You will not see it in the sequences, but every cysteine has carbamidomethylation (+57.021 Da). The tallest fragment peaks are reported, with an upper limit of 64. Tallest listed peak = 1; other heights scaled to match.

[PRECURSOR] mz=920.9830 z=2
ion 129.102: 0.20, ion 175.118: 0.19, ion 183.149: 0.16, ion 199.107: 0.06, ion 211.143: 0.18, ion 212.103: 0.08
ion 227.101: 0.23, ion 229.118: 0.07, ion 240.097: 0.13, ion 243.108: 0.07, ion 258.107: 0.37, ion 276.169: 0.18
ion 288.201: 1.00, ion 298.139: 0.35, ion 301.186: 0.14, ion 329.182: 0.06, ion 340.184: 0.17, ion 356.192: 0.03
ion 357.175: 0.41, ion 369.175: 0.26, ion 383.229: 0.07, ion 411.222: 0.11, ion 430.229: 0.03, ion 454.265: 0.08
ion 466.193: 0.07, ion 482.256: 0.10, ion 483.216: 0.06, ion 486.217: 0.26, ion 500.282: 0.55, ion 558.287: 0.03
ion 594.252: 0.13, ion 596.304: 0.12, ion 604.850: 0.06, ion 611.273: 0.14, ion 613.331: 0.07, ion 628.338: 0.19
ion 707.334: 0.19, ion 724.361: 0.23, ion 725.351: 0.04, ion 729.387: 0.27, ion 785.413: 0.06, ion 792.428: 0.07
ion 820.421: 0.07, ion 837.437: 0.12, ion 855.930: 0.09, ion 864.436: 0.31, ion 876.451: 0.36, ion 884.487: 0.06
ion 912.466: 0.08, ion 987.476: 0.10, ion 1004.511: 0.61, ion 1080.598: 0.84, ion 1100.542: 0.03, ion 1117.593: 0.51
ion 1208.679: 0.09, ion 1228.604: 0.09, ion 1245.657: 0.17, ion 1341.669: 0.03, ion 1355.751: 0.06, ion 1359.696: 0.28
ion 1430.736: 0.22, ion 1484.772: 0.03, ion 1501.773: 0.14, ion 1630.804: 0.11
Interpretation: IPEAANQIQFTQPDIR
Confidence: 99%
Mods: none
Matched intensity: 69%
Bonds covered: 14 of 15
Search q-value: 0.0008
Source protein: Bifunctional purine biosynthesis protein purH (purH, Q86L14)
Species: Dictyostelium discoideum
Assignments:
y1 175.12
y2 288.20
y4 500.28
y5 628.34
y6 729.39
y7 876.45
y8 1004.51
y9 1117.59
y10 1245.66
y11 1359.70
y12 1430.74
y13 1501.77
y14 1630.80
y15^2+ 864.44
b2 211.14
b3 340.18
b4 411.22
b5 482.26
b6 596.30
b7 724.36
b8 837.44
b12 1341.67
y8-NH3 987.48
y15-NH3^2+ 855.93
b7-NH3 707.33
b8-NH3 820.42
a2 183.15
a4 383.23
a5 454.27
prec-NH3^2+ 912.47
int. PE-CO 199.11
int. PE 227.10
int. DI 229.12
int. NQ 243.11
int. PEA 298.14
int. NQI 356.19
int. PEAA 369.18
int. PEAAN 483.22
int. PEAANQ 611.27

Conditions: The study's record names Dictyostelium discoideum and Salmonella enterica subsp. enterica serovar Typhimurium str. 14028S. Recorded for this sample: fraction: gel slice 5. Protease: trypsin. Spectra were recorded on Q Exactive using HCD fragmentation.